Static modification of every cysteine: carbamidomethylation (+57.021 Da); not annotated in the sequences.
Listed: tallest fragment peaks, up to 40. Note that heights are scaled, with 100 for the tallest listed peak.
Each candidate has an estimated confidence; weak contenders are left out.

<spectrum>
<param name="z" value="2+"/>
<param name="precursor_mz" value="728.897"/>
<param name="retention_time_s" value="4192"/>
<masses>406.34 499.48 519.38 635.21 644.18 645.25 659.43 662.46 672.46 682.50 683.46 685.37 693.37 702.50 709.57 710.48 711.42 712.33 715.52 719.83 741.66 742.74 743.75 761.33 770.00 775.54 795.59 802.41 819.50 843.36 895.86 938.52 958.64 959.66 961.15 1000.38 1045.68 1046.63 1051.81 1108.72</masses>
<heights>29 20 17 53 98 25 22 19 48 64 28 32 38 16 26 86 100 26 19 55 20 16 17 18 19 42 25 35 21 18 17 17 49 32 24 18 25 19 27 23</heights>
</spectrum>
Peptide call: AVQLSYLYLGAMK
Estimated confidence: confident
PTMs: none | Formula: C68H109N15O18S | Theoretical neutral mass: 1455.7796 Da | Cleavages seen: 9 of 12 | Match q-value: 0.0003 | Protein match: HECT-type E3 ubiquitin transferase (Herc1, E9PZP8) | Location: 2503-2515 | Observed mass: 1455.779 Da | Order taken from the database: Q3-L4, A11-K13
Fragment ions: 644.18: y11++ | 682.50: y6 | 719.83: precursor-H2O++ | 958.64: y8 | 775.54: b7 | 693.37: y12++ | 959.66: y8 M+1 | 406.34: y4 | 683.46: y6 M+1 | 1051.81: b9 | 795.59: y7 | 1045.68: y9 | 1108.72: b10 | 499.48: b5 | 1046.63: y9 M+1 | 662.46: b6 | 938.52: b8 | 519.38: y5

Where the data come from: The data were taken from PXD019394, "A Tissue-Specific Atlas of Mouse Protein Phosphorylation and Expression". Biological source: Mus musculus. Conditions of this sample: run type: fraction series; material: brain; extract: whole proteome, in-gel tryptic digest; fraction: 1. The proteins were cleaved with trypsin. Fragmentation was carried out by CID, with LTQ Orbitrap as the instrument. Fragment tolerance: 0.5 m/z.